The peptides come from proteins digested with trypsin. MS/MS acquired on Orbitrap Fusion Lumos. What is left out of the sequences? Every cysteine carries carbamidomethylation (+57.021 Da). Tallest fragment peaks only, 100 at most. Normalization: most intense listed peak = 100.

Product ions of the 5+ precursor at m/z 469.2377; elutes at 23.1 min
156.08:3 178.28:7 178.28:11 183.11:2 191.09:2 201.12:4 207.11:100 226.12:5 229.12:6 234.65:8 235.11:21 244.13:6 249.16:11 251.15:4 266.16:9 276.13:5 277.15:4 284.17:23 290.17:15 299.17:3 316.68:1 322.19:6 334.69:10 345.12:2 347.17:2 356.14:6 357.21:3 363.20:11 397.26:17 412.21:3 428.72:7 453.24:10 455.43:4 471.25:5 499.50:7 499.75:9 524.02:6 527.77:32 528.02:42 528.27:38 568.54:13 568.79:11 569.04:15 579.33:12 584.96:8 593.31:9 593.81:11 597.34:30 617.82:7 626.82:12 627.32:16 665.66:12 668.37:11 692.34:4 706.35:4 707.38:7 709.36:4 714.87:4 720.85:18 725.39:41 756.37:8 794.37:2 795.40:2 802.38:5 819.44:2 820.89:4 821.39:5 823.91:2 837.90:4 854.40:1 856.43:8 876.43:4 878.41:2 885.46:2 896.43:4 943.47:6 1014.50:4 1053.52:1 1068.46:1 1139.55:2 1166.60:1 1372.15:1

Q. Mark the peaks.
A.
201.12,internal LD-CO
207.11,a2
229.12,internal LD
234.65,y4++
235.11,b2
244.13,internal DK
249.16,internal YL-CO
251.15,internal IH
266.16,y2-H2O
276.13,internal FQ
277.15,internal YL
284.17,y2
290.17,y5-H2O++
299.17,y5++
322.19,internal AIH
334.69,y6++
347.17,internal FQA
357.21,internal LDK
363.20,y7++
397.26,y3
428.72,y8++
579.33,y5-H2O
597.34,y5
627.32,y17+++
665.66,y18+++
668.37,y6
707.38,y7-H2O
725.39,y7
794.37,b7-NH3
837.90,b15++
856.43,y8
876.43,y16++
943.47,y9
1014.50,y10

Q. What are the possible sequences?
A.
1. AYLDKYGNKFQASMGAEAIHK (prob. 0.99)

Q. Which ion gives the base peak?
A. m/z 207.11 = a2; the first 2 residues (AY), charge 1+, minus CO.

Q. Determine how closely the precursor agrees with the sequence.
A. Compared with the calculated m/z (469.2378), the error amounts to -0.2 ppm.

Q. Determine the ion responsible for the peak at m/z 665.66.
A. It is y18+++ at m/z 665.66: the last 18 residues (DKYGNKFQASMGAEAIHK), charge 3+.